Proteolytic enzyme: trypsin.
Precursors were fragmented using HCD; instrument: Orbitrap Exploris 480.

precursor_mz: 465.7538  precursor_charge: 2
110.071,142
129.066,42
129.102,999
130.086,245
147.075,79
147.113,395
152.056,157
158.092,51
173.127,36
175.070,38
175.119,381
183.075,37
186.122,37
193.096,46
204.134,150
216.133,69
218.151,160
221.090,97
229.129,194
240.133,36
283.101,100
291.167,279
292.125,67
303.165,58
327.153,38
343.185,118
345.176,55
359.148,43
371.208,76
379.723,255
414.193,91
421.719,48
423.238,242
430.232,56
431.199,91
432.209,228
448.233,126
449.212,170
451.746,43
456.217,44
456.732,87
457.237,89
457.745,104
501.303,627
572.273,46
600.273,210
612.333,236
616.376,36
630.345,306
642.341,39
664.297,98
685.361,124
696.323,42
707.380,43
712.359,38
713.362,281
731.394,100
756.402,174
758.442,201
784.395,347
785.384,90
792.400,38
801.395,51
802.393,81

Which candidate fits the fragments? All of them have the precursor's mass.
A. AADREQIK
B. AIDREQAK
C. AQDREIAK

Option C: AQDREIAK.

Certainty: 99%
Interpreted peaks: 147.113 is y1 | 218.151 is y2 | 616.376 is y5 | 731.394 is y6 | 430.232 is y7++ | 600.273 is b5 | 713.362 is b6 | 784.395 is b7 | 129.102 is y1-H2O | 130.086 is y1-NH3 | 421.719 is y7-NH3++ | 183.075 is b2-NH3 | 292.125 is b5-NH3++ | 696.323 is b6-NH3 | 685.361 is a6 | 756.402 is a7 | 457.237 is precursor-NH3++